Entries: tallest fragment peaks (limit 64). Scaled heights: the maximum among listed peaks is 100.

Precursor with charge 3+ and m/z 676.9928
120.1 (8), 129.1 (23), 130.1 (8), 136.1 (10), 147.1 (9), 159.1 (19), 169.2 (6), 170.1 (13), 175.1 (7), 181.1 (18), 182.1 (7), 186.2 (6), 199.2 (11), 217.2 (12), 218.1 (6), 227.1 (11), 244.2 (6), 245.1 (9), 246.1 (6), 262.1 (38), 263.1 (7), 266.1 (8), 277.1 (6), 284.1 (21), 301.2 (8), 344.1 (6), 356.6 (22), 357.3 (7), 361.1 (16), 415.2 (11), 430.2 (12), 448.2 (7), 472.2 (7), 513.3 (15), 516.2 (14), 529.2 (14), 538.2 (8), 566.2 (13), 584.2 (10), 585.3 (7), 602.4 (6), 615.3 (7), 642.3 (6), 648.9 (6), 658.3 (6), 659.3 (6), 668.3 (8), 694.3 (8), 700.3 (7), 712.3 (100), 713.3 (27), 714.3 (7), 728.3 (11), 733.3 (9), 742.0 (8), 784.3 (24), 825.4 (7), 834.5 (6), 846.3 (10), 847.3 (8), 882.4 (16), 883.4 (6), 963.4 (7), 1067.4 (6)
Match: NM(+15.99)VSVWNN(+0.98)GQGIPVTMHK [probable, 85%]; NM(+15.99)VSVWN(+0.98)NGQGIPVTMHK [unlikely, 10%]
Modifications: oxidation on M2 and deamidation on N8
Elemental formula: C87H137N25O27S2
Calculated monoisotopic mass: 2027.9557 Da
Precursor error: +0.4 ppm
Matched intensity: 60%
Bonds covered: 15 of 17
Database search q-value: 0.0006
Source protein: DNA topoisomerase 2 (Top2, P15348)
Position in protein: 95-112
Species: Drosophila melanogaster
Precursor neutral mass: 2027.957 Da
Stretches of unproven order: N1-M2, G9-Q10
Fragment matches for the first candidate: 129.1 (y1-H2O+); 147.1 (y1+); 159.1 (imm. W); 181.1 (b3++); 245.1 (b2-NH3+); 262.1 (b2+); 266.1 (y2-H2O+); 284.1 (y2+); 344.1 (b3-NH3+); 356.6 (y10+++ or y6++); 361.1 (b3+); 415.2 (y3+); 430.2 (b4-H2O+); 448.2 (b4+); 516.2 (y4+); 529.2 (b5-H2O+); 615.3 (y5+); 648.9 (y12++); 659.3 (b12++); 694.3 (y6-H2O+); 712.3 (y6+); 713.3 (y6+ iso1); 733.3 (b6+); 742.0 (y13++); 825.4 (y7+); 847.3 (b7+); 882.4 (y8+); 883.4 (y8+ iso1); 1067.4 (y10+)

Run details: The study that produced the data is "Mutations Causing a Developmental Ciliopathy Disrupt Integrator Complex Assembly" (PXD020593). Species listed for the study: Drosophila melanogaster and Homo sapiens. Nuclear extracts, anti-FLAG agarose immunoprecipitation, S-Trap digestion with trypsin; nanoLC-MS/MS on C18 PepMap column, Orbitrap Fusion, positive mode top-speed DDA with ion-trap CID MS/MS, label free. Sample conditions: strain: S2. Proteolysis: trypsin. The measurements were made on Orbitrap Fusion. Fragment masses are of low resolution, good to about 0.5 m/z.